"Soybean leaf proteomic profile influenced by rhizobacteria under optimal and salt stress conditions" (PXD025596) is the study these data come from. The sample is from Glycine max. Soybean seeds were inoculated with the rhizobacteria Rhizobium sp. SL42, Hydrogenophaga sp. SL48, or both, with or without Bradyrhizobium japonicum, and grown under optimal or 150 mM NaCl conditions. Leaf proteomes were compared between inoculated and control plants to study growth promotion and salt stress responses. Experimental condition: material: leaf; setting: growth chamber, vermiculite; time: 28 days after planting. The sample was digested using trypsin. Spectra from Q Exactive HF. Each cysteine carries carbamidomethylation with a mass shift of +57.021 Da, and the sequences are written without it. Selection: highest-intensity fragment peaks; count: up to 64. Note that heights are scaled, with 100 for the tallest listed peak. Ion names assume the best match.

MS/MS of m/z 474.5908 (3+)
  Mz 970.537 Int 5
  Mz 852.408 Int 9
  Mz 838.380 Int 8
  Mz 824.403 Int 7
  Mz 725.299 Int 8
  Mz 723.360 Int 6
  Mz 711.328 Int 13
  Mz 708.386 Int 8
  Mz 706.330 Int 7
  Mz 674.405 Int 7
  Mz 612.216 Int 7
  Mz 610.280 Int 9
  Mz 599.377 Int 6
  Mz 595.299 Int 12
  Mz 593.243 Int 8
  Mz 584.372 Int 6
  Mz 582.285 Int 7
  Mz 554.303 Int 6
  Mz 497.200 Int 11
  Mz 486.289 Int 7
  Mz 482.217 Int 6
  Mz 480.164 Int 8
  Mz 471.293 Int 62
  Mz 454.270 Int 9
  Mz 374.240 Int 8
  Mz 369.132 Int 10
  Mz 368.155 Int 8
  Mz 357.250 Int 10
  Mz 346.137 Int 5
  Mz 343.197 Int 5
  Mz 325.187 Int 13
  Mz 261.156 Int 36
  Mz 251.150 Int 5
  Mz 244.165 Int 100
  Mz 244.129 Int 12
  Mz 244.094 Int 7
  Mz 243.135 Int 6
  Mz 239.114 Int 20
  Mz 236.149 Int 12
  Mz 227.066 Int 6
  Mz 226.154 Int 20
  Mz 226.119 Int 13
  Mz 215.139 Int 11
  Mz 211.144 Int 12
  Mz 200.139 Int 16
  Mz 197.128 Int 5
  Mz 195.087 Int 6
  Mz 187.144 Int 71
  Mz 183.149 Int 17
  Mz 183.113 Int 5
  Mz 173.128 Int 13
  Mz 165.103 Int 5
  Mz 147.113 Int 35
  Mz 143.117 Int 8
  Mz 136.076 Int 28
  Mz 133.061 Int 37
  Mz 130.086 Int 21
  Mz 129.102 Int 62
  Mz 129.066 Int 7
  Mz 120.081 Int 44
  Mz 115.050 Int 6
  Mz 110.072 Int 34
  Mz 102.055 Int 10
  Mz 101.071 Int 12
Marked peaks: 147.11 -> y1, 261.16 -> y2, 374.24 -> y3, 471.29 -> y4, 236.15 -> y4²⁺, 584.37 -> y5, 244.09 -> b2, 612.22 -> b5, 725.30 -> b6, 838.38 -> b7, 129.10 -> y1-H2O, 130.09 -> y1-NH3, 244.13 -> y2-NH3, 454.27 -> y4-NH3, 227.07 -> b2-NH3, 325.19 -> PLN internal, 369.13 -> CAH internal, 482.22 -> CAHL internal, 101.07 -> immonium Q, 110.07 -> immonium H
Candidates, best first: {"DQCAHLLIPLNK": 0.99}
Mods: only the fixed ones
Monoisotopic mass: 1420.7497 Da
From protein: NADH dehydrogenase [ubiquinone] 1 beta subcomplex subunit 7 (LOC100306450, C6SZG1)
Residues: 28-39
Neutral mass: 1420.751 Da
Probably co-isolated: TLTHEEILEIPK, charge 3, m/z 474.93; its peaks: 215.14 -> b2, 244.17 -> y2, 357.25 -> y3, 486.29 -> y4, 582.29 -> b5, 599.38 -> y5, 711.33 -> b6